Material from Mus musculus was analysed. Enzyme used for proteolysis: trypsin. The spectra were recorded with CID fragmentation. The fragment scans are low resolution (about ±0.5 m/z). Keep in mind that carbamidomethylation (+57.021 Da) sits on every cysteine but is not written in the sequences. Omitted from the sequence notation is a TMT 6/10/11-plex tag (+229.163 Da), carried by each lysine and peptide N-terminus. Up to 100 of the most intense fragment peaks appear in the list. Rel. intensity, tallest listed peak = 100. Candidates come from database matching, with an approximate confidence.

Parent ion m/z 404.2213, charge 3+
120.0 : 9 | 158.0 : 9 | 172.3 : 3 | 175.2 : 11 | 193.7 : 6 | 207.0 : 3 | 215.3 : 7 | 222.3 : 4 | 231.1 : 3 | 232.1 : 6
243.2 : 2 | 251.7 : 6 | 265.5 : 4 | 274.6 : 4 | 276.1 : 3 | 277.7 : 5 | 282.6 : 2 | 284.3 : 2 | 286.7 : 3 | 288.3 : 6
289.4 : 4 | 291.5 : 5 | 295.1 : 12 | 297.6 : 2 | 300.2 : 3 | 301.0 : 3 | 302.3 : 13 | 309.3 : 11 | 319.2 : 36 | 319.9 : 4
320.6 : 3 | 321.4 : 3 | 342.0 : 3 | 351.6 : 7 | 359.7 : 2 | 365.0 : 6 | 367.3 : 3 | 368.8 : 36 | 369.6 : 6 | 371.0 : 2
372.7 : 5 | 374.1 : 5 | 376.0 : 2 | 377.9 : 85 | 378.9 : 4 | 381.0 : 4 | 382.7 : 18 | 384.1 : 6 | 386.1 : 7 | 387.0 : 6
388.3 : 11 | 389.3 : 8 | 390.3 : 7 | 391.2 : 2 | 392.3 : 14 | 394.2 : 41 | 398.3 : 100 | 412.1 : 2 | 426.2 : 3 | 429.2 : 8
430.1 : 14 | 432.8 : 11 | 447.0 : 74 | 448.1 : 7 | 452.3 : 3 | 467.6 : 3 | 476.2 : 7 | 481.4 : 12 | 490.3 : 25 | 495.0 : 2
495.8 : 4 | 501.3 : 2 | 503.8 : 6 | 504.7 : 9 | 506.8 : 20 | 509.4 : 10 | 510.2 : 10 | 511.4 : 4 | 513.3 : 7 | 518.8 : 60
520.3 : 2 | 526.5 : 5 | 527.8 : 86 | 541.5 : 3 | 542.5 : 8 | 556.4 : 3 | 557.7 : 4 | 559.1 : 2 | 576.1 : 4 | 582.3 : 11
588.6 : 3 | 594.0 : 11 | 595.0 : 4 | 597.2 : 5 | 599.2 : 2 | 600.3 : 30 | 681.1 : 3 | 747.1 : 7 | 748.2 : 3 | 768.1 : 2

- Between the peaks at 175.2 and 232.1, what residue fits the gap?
  gap=56.9; residue=glycine (G); residue mass=57.0

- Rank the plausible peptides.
  RGSSFQSGR
ID confidence: almost certain

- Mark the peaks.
  120.0 → imm. F
158.0 → y1-NH3
175.2 → y1
232.1 → y2
309.3 → b4++
319.2 → y3
382.7 → b5++
386.1 → b1
398.3 → prec-H2O+++
430.1 → y4-NH3
447.0 → b6++ or y4
481.4 → b7-H2O++
490.3 → b7++
518.8 → b8++
594.0 → y5
595.0 → y5 M+1

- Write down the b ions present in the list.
  b1, b4, b5, b7 and b8.

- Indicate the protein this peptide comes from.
  Exocyst complex component 2 (Exoc2, Q9D4H1), residues 429 to 437.

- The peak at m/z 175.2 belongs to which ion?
  The signal at m/z 175.2 corresponds to y1, namely the last residue (R), charge 1+.